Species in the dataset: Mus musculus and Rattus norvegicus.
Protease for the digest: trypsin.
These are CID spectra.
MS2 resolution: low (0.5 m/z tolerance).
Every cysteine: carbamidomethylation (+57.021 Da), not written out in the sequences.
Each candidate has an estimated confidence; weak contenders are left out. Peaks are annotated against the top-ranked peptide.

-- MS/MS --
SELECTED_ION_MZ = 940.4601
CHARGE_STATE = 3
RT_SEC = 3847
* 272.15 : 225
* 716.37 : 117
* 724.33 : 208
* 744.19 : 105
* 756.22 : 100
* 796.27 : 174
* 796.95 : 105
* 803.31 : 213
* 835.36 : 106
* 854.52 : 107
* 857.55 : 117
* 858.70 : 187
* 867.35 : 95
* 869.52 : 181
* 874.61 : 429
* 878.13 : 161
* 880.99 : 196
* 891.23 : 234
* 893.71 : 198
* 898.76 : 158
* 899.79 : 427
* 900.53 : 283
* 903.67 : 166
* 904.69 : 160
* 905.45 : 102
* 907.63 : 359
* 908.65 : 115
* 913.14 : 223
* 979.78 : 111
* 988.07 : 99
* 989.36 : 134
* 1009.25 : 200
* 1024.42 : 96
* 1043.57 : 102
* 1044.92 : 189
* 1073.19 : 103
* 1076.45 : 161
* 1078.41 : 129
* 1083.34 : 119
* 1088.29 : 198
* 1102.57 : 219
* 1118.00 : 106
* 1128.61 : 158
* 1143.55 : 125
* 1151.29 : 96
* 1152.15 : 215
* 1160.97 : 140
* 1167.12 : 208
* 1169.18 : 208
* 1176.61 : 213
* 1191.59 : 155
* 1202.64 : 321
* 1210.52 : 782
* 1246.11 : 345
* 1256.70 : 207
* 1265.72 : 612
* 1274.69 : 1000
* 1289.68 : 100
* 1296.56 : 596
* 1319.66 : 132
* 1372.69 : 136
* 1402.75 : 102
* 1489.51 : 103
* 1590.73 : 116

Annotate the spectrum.
1274.69 -> b24++, 1210.52 -> y22++, 1265.72 -> b24-H2O++, 1296.56 -> y24++, 874.61 -> y8, 1246.11 -> y23++, 272.15 -> y2, 1102.57 -> y20++, 803.31 -> y7, 1167.12 -> y21++, 724.33 -> y13++, 1009.25 -> b19++, 880.99 -> y16++, 1044.92 -> y19++, 1076.45 -> y10, 1191.59 -> y11, 1160.97 -> b22++, 1372.69 -> b13, 989.36 -> y9, 1319.66 -> y12, 716.37 -> y6, 1043.57 -> b20-H2O++, 988.07 -> y18++

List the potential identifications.
LNTASEDNLTSLLKQDSDASSELDPR - 99%

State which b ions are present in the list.
b13, b19, b22 and b24.